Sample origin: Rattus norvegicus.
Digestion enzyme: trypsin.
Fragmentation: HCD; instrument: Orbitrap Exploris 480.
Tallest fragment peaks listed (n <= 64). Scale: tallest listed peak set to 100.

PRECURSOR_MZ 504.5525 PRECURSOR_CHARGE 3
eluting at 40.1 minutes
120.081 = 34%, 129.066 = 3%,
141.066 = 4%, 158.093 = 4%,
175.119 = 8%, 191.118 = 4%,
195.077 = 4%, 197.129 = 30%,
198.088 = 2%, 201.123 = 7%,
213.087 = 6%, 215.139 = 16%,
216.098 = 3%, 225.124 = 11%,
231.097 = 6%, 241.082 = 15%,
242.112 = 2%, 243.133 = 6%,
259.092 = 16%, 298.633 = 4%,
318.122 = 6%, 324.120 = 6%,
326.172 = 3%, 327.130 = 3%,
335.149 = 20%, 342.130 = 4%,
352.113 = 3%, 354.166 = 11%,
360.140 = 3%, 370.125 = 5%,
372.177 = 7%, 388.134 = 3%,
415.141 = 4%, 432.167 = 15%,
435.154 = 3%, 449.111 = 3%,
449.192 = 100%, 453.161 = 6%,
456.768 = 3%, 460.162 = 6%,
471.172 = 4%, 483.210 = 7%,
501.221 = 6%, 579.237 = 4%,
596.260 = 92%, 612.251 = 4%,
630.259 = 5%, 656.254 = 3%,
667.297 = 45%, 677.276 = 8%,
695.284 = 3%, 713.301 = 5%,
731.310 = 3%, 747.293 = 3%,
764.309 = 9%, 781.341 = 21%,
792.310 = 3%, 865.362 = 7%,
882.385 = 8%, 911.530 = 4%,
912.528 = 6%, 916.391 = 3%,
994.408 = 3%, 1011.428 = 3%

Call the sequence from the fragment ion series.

At charge 3+, a precursor m/z of 504.5525 gives a neutral mass of 1510.636 Da.

y ions in order from the C-terminus, measured from water plus a proton (19.018):
y1 175.119: +156.101 = R
y2 335.149: +160.030 = C(+57.02)
y3 449.192: +114.043 = N
y4 596.260: +147.068 = F
y5 667.297: +71.037 = A
y6 781.341: +114.044 = N
y7 882.385: +101.044 = T
y8 1011.428: +129.043 = E
Between the last y ion and the whole peptide (MH+): 500.21 = a gap that this step does not resolve

b ladder (N-terminus first), start = proton (1.007):
b2 243.133: +242.126 = possibly E + L/I, or K + N (order not shown)
b3 372.177: +129.044 = E
b4 501.221: +129.044 = E
b5 630.259: +129.038 = E
b6 731.310: +101.051 = T
b8 916.391: +185.081 = possibly A + N, or G + Q (order not shown)

So far the sequence reads {242.126}EEETNAFNC[+57.0215]R, with masses in place of the unread parts.

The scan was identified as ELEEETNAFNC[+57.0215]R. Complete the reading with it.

EL accounts for the 242.126 gap (calc. 242.127).
Total: 1510.636 Da calculated, 1510.636 Da from the precursor.

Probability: 0.99
What each peak is:
120.081: F immonium
158.093: y1-NH3
175.119: y1
198.088: int(TN-H2O)
213.087: int(ET-H2O)
215.139: a2
216.098: int(TN)
225.124: b2-H2O
231.097: int(ET)
241.082: int(EE-H2O)
243.133: b2
259.092: int(EE)
298.633: y4 2+
318.122: y2-NH3
335.149: y2
342.130: int(EET-H2O)
354.166: b3-H2O
360.140: int(EET)
370.125: int(EEE-H2O)
372.177: b3
388.134: int(EEE)
432.167: y3-NH3
449.192: y3
483.210: b4-H2O
501.221: b4
579.237: y4-NH3
596.260: y4
612.251: b5-H2O
630.259: b5
667.297: y5
713.301: b6-H2O
731.310: b6
764.309: y6-NH3
781.341: y6
865.362: y7-NH3
882.385: y7
916.391: b8
994.408: y8-NH3
1011.428: y8